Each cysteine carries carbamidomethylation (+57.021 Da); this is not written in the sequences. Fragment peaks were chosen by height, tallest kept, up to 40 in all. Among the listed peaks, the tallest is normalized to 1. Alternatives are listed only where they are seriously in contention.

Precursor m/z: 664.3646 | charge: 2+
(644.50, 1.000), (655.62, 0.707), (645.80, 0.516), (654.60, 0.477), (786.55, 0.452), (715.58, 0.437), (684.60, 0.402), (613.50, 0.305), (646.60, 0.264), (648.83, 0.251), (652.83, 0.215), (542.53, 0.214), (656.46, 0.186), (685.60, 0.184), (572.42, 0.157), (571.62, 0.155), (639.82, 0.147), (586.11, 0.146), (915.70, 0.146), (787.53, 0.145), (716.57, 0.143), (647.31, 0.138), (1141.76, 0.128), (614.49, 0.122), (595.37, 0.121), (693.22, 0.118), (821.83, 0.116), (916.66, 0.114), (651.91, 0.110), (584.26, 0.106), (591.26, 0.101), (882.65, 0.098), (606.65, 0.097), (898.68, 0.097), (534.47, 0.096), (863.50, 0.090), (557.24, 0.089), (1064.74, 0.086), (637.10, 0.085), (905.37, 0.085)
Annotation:
- 644.50: y6
- 715.58: y7 +A
- 786.55: y8 +A
- 915.70: y9 +E
- 572.42: y11²⁺ +DL
- 542.53: b5
- 613.50: b6 +A
- 684.60: b7 +A
- 595.37: b6-H2O
- 655.62: precursor-H2O²⁺
- 614.49: b6 13C
- 685.60: b7 13C
- 716.57: y7 13C
- 787.53: y8 13C
Sequence: LADLEAAPASLTR
Probability: 90%
Runners-up: none close
Explained intensity: 52%
Cleavages seen: 5 of 12
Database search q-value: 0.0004
Neutral mass: 1326.715 Da
Residues the ladder does not order: L1-A2, D3-L4, P8-R13

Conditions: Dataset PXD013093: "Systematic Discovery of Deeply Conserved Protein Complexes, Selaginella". The sample material stems from Selaginella moellendorffii. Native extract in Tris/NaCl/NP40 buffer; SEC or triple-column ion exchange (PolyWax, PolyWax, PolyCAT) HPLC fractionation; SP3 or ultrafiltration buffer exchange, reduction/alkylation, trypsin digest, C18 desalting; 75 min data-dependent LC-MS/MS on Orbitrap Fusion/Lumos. Conditions of this sample: run type: fraction series; material: green tissue; extract: native protein extract, size exclusion chromatography; fraction: SEC fraction 33. Digestion enzyme: trypsin. MS instrument: Orbitrap Fusion Lumos. Fragments were measured at unit resolution, so match them within 0.5 m/z.